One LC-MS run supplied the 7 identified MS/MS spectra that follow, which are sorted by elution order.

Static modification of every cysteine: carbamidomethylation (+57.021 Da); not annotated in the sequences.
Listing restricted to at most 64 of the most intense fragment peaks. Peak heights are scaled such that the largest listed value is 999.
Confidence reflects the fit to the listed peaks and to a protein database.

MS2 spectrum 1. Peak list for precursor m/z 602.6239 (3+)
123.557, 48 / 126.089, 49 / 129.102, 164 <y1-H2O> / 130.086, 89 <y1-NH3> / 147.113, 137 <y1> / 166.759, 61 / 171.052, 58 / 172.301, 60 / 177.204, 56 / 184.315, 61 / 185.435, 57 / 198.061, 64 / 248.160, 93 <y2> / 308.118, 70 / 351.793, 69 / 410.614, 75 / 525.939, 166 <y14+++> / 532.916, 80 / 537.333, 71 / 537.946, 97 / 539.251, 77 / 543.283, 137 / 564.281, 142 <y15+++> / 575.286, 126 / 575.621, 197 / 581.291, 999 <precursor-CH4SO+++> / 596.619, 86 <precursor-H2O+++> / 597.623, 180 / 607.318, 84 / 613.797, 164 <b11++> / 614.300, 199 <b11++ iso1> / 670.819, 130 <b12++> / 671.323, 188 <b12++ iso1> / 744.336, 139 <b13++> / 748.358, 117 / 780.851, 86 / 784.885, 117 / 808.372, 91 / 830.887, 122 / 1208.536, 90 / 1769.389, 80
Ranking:
1. DDAARANQRLDNM[+15.9949]ATK (confidence 90%)
Bonds covered: 7 of 15; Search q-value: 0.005; Species: Escherichia coli; Residues the ladder does not order: A3-D11

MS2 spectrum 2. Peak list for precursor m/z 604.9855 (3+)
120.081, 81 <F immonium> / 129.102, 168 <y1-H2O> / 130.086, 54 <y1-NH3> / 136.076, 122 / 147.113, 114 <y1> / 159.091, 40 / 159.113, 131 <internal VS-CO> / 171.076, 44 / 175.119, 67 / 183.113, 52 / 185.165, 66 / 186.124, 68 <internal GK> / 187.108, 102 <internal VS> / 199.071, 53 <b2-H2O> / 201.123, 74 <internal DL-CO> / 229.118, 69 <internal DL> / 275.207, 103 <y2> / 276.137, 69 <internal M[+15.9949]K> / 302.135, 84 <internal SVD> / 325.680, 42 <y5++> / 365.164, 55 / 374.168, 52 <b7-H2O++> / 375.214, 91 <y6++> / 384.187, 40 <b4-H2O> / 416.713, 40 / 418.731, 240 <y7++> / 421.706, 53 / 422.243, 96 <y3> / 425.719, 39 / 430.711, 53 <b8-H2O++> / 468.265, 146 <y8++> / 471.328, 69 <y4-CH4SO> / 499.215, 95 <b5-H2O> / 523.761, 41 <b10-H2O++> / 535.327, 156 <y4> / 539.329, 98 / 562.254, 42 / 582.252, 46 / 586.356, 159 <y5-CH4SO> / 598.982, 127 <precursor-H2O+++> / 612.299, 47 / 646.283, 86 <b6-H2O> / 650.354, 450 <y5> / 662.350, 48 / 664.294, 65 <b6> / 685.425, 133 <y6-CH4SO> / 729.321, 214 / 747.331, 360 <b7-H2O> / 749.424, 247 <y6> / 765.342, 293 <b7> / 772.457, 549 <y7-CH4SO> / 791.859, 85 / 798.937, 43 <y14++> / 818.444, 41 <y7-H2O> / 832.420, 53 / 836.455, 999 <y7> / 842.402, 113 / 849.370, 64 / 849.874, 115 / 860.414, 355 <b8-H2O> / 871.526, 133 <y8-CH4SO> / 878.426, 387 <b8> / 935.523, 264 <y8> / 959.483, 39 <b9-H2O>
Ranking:
1. ESGKDFTLVSVDLM[+15.9949]KK (confidence 99%)
Bonds covered: 11 of 15; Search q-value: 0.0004; Species: Escherichia coli; Residues the ladder does not order: E1-S2, G3-F6

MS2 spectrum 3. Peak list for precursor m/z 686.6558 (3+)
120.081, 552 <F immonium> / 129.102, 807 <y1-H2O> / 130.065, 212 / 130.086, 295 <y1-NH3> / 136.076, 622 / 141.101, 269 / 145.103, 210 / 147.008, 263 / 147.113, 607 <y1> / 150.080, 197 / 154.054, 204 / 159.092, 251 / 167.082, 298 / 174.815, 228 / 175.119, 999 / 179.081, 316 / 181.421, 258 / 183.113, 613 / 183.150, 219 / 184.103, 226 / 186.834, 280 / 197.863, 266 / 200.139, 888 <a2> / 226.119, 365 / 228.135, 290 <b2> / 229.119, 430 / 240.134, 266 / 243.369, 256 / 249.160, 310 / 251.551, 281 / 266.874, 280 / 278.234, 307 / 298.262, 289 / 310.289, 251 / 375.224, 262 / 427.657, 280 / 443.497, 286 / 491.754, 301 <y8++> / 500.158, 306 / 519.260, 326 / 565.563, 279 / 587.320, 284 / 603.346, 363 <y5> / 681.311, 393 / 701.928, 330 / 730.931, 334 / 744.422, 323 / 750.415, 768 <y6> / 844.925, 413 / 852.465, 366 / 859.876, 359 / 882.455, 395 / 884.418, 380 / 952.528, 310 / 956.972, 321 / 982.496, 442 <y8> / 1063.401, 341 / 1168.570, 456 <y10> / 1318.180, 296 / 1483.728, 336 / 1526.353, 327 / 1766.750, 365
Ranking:
1. QVIDDM[+15.9949]ATDATMFDVNKK (confidence 90%)
Bonds covered: 6 of 17; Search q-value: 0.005; Species: Escherichia coli; Residues the ladder does not order: Q1-V2, I3-T8, D9-A10, T11-M12, D14-K17

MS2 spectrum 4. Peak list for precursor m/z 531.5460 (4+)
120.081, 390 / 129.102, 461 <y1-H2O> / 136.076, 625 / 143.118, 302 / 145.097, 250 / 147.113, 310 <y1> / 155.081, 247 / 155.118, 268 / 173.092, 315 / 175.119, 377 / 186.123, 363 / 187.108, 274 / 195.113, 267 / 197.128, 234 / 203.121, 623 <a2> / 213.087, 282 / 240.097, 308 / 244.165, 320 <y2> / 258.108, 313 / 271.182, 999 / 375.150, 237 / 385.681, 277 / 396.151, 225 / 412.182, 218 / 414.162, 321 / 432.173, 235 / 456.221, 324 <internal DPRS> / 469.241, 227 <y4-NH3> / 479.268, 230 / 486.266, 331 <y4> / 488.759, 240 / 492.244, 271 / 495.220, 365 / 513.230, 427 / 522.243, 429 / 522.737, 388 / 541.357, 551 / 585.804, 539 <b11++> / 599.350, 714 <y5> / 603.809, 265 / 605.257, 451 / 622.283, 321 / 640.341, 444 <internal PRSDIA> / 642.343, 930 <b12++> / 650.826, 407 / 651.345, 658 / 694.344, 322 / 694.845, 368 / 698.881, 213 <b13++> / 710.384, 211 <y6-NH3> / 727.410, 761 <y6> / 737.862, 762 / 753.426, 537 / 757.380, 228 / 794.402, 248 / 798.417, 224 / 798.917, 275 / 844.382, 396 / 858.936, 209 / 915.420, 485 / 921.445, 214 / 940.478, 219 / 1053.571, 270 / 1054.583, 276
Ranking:
1. MVGKDPRSDIALIQIQNPK (confidence 90%)
Bonds covered: 7 of 18; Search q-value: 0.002; Species: Escherichia coli; Residues the ladder does not order: M1-A11, Q16-N17

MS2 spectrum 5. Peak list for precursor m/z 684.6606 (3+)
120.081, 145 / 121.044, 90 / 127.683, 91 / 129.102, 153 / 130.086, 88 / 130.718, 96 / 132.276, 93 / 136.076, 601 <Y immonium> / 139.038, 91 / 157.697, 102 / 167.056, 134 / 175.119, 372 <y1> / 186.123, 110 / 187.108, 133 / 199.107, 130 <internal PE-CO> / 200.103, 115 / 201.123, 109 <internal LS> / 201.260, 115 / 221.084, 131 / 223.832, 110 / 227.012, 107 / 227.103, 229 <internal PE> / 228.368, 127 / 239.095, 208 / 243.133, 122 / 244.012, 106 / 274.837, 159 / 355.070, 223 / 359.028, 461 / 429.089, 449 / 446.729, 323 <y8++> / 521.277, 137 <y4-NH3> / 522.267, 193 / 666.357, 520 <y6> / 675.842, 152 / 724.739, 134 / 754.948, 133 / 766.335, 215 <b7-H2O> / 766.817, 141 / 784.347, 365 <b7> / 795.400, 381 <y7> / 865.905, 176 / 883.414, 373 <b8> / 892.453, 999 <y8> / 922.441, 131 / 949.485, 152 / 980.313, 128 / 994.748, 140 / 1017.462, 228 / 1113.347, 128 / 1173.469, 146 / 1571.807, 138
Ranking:
1. SEHTDTLVYNPEGALSYR (confidence 90%)
Bonds covered: 6 of 17; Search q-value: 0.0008; Species: Escherichia coli; Residues the ladder does not order: S1-L7, Y9-N10, G13-Y17

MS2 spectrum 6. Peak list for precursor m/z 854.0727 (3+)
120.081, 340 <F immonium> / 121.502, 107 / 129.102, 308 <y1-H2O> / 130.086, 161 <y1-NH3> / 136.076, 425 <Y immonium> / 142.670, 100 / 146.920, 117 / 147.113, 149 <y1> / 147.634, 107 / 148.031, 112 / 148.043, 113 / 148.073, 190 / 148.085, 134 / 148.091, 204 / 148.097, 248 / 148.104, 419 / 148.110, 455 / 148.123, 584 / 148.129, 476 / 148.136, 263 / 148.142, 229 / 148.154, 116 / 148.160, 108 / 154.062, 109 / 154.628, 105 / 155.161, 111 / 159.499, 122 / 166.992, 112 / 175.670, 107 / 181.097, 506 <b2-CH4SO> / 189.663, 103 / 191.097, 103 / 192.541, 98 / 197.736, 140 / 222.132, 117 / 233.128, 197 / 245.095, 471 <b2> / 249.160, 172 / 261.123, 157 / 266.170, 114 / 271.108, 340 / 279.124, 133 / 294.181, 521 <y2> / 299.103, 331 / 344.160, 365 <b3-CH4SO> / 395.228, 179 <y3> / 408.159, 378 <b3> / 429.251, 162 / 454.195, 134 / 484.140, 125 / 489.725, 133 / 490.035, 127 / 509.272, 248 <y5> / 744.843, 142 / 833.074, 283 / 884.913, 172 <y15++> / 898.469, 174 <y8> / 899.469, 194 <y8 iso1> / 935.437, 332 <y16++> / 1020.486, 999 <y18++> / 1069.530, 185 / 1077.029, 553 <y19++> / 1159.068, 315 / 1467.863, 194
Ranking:
1. M[+15.9949]PYIGLTGSYRYEDFELGGTFK (confidence 90%)
Bonds covered: 10 of 21; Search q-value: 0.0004; Species: Escherichia coli; Residues the ladder does not order: M1-P2, G5-L6, G8-D14, F15-L17

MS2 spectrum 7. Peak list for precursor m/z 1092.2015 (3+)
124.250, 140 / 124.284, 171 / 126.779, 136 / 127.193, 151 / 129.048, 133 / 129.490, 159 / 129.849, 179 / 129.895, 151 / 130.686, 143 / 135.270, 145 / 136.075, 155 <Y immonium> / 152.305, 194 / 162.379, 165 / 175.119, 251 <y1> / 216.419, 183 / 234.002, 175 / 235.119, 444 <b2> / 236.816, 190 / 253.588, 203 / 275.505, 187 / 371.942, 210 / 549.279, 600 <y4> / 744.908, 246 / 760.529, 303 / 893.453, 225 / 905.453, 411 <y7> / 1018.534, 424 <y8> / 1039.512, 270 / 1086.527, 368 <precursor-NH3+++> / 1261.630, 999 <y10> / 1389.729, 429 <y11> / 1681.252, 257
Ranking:
1. HPDTQLNYANEFDLNIKGWLLNEPNYR (confidence 90%)
Bonds covered: 7 of 26; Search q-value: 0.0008; Species: Escherichia coli; Residues the ladder does not order: H1-P2, D3-I16, G18-W19, L21-E23, P24-Y26

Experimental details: Taxon: Escherichia coli. Photo-leucine labelled E. coli UV-crosslinked in cells; membrane enrichment, SDS-PAGE in-gel trypsin digestion, SCX then SEC fractionation; C18 nanoLC on Orbitrap Fusion Lumos, DDA, decision-tree HCD, Orbitrap MS2. Recorded for this sample: run type: fraction series; strain: K12; material: cells; treatment: photo-leucine labelling and in-cell UV crosslinking; dose: 0.75 mM photo-leucine; time: 22 h growth; medium: M9 minimal medium with 0.2% glucose; extract: membrane fraction, crosslinked peptides enriched by SCX and SEC; fraction: SCX20_SEC10. enzyme=trypsin. Measured on Orbitrap Fusion Lumos.